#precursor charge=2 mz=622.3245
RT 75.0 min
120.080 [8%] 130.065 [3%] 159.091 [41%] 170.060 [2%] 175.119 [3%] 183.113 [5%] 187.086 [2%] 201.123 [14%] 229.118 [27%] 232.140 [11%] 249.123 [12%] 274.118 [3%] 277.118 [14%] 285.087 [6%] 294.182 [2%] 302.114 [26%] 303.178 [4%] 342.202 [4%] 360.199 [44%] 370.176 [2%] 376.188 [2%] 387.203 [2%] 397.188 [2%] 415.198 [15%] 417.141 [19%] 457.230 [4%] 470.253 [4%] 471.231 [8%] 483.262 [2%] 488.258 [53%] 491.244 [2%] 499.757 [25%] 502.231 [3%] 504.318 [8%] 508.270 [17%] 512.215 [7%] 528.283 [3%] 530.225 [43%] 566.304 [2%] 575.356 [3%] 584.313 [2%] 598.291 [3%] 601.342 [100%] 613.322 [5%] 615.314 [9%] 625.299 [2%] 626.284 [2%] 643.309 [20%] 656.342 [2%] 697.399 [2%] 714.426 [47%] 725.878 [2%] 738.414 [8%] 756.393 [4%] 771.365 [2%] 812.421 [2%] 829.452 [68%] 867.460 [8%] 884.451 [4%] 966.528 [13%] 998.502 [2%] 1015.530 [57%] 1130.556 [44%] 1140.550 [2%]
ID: IDWDILQGAGR (confidence 99%)
Mods: none
Formula: C55H86N16O17
Precursor error: -1.0 ppm
Cleavages seen: 10 of 10
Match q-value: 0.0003
Neutral mass: 1242.634 Da
Residues the ladder does not order: none
Peak identities: 159.09 imm. W | 175.12 y1 | 201.12 a2 | 229.12 b2 | 232.14 y2 | 274.12 internal DW-CO | 302.11 internal DW | 303.18 y3 | 342.20 internal DIL | 360.20 y4 | 387.20 a3 | 397.19 b3-H2O | 415.20 b3 | 417.14 internal DWD | 471.23 y5-NH3 | 488.26 y5 | 499.76 y9-NH3²⁺ | 502.23 a4 | 508.27 y9²⁺ | 512.22 b4-H2O | 528.28 internal WDIL | 530.23 b4 | 584.31 y6-NH3 | 601.34 y6 | 613.32 precursor-H2O²⁺ | 615.31 a5 | 625.30 b5-H2O | 643.31 b5 | 697.40 y7-NH3 | 714.43 y7 | 756.39 b6 | 812.42 y8-NH3 | 829.45 y8 | 884.45 b7 | 998.50 y9-NH3 | 1015.53 y9 | 1130.56 y10

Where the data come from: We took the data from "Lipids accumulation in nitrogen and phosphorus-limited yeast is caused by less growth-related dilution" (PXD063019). The study covers Yarrowia lipolytica and Rhodotorula toruloides. The sample: strain: IFO0880; material: cells; method: label-free data-dependent acquisition, Orbitrap Fusion Lumos. Enzyme used for proteolysis: trypsin. For these spectra the fragmentation method was HCD.